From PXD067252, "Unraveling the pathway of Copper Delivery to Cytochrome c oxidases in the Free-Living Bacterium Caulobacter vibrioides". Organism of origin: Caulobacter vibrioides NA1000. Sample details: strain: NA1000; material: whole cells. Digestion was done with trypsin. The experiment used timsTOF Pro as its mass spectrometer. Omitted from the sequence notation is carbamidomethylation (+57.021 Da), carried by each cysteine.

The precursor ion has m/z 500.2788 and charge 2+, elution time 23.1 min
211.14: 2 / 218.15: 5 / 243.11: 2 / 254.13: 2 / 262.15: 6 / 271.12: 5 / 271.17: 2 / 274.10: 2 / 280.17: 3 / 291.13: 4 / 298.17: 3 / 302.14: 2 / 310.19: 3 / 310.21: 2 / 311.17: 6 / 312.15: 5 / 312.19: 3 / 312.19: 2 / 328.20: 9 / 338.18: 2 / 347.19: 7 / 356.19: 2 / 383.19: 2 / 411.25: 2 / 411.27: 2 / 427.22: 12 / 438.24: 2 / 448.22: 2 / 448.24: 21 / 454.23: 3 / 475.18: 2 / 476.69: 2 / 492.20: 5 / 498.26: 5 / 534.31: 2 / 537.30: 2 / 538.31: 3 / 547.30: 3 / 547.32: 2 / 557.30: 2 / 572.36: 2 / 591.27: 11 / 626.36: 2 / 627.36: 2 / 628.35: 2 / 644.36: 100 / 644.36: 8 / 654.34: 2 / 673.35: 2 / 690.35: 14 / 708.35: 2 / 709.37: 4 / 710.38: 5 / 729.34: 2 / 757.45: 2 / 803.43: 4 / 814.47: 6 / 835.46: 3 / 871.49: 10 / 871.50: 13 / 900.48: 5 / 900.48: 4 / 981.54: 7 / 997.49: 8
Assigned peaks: 218.15 -> y2 +AK | 347.19 -> y3 +E | 448.24 -> y4 +T | 547.30 -> y5 +V | 644.36 -> y6 +P | 757.45 -> y7 +L | 814.47 -> y8 +G | 871.49 -> y9 +G | 243.11 -> b4 | 356.19 -> b5 +L | 626.36 -> y6-H2O | 338.18 -> b5-H2O | 534.31 -> b7-H2O | 328.20 -> a5 | 211.14 -> internal LP | 302.14 -> internal TEA | 310.21 -> internal LPV | 427.22 -> internal PVTE | 498.26 -> internal PVTEA
Sequence: GAGGLPVTEAK - firm
Formula: C43H74N12O15
Calculated mass: 998.5397 Da
Precursor error: +3.4 ppm
Backbone bonds with an ion: 8 of 10
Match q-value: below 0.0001
Species: Caulobacter vibrioides
Observed mass: 998.543 Da
Order not fixed by the main ion series: G1-A2, A10-K11